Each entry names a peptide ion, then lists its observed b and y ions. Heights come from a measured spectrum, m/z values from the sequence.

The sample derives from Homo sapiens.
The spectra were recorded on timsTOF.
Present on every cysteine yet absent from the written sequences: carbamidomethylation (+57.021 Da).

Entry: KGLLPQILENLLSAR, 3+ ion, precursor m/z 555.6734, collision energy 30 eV
412.292 → 36 = b4
446.272 → 77 = y4
509.345 → 66 = b5
559.356 → 34 = y5
637.403 → 67 = b6
673.399 → 73 = y6
750.487 → 71 = b7
802.442 → 48 = y7
863.571 → 45 = b8
915.526 → 100 = y8
992.614 → 37 = b9
1106.657 → 43 = b10

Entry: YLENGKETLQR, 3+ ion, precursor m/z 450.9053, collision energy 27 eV
303.178 → 29 = y2
387.727 → 50 = y6++
406.197 → 19 = b3
416.238 → 33 = y7++
416.262 → 36 = y3
473.259 → 43 = y8++
517.309 → 40 = y4
537.781 → 100 = y9++
594.323 → 25 = y10++
646.352 → 39 = y5
705.357 → 16 = b6
774.447 → 34 = y6
831.468 → 34 = y7
945.511 → 34 = y8

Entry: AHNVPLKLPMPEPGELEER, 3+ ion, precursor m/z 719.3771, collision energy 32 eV
323.146 → 37 = b3
415.206 → 100 = y7++
422.215 → 75 = b4
437.269 → 38 = b8++
485.795 → 64 = b9++
519.267 → 49 = b5
528.254 → 72 = y9++
551.315 → 36 = b10++
632.352 → 25 = b6
642.300 → 87 = y11++
664.363 → 44 = b12++
732.352 → 30 = y6
762.890 → 24 = y13++
805.922 → 41 = b15++
829.405 → 41 = y7
867.958 → 71 = y15++
873.531 → 22 = b8
917.493 → 25 = y16++
926.985 → 32 = b17++
974.514 → 61 = y17++
991.506 → 34 = b18++
1055.500 → 17 = y9
1101.624 → 37 = b10
1186.541 → 26 = y10
1327.719 → 31 = b12

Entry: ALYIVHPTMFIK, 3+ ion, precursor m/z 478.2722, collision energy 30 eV
260.197 → 35 = y2
368.707 → 78 = y6++
407.265 → 65 = y3
437.236 → 91 = y7++
486.770 → 60 = y8++
538.306 → 30 = y4
543.312 → 51 = y9++
624.844 → 65 = y10++
639.353 → 31 = y5
681.386 → 41 = y11++
736.406 → 93 = y6
873.465 → 26 = y7
895.504 → 31 = b8
972.534 → 100 = y8
1026.544 → 29 = b9
1085.618 → 17 = y9

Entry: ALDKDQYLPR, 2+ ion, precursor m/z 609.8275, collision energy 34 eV
272.172 → 78 = y2
300.155 → 38 = b3
385.256 → 32 = y3
543.277 → 18 = b5
548.319 → 100 = y4
671.336 → 21 = b6
676.378 → 28 = y5
791.405 → 95 = y6
834.399 → 21 = b7
919.500 → 79 = y7
947.483 → 22 = b8
1034.526 → 77 = y8

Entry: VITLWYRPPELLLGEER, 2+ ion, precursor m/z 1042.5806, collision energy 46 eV
314.207 → 100 = b3
433.204 → 52 = y3
603.310 → 63 = y5
932.535 → 44 = b7
1055.573 → 17 = y9

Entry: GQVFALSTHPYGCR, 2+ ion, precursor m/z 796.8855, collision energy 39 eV
285.156 → 62 = b3
392.171 → 47 = y3
432.224 → 16 = b4
503.261 → 31 = b5
555.234 → 64 = y4
616.345 → 98 = b6
652.287 → 100 = y5
703.377 → 33 = b7
789.346 → 61 = y6
804.425 → 38 = b8
890.394 → 20 = y7
941.484 → 25 = b9
977.426 → 27 = y8
1090.510 → 16 = y9
1161.547 → 29 = y10
1201.600 → 30 = b11
1308.615 → 23 = y11
1407.684 → 58 = y12

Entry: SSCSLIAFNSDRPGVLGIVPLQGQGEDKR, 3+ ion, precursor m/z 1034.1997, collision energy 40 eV
535.218 → 38 = b5
564.294 → 100 = y10++
604.305 → 17 = y5
648.302 → 64 = b6
719.339 → 30 = b7
866.408 → 61 = b8
881.433 → 77 = b17++
917.444 → 58 = y8
937.975 → 44 = b18++
987.509 → 64 = b19++
1017.558 → 77 = y19++
1030.528 → 31 = y9
1127.580 → 37 = y10
1191.630 → 41 = y22++
1227.148 → 44 = y23++

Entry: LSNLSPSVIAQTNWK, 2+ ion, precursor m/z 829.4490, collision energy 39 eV
315.166 → 28 = b3
428.250 → 30 = b4
447.235 → 47 = y3
515.282 → 100 = b5
548.283 → 59 = y4
612.335 → 31 = b6
676.341 → 31 = y5
747.378 → 32 = y6
798.436 → 20 = b8
860.462 → 32 = y7
911.520 → 24 = b9
959.531 → 20 = y8
1046.563 → 44 = y9
1143.616 → 39 = y10
1230.648 → 69 = y11
1343.732 → 22 = y12
1457.775 → 40 = y13

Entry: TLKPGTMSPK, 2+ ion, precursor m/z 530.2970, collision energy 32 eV
244.166 → 12 = y2
331.198 → 15 = y3
343.234 → 12 = b3
440.287 → 22 = b4
462.238 → 20 = y4
563.286 → 11 = y5
598.356 → 17 = b6
620.307 → 16 = y6
717.360 → 100 = y7
729.396 → 13 = b7
816.428 → 16 = b8
845.455 → 37 = y8
913.481 → 18 = b9

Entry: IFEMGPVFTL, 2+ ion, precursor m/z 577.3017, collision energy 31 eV
261.160 → 67 = b2
380.218 → 49 = y3
390.202 → 49 = b3
578.264 → 100 = b5
633.361 → 52 = y6
675.317 → 35 = b6
764.401 → 46 = y7
774.385 → 52 = b7
921.454 → 45 = b8
1022.502 → 36 = b9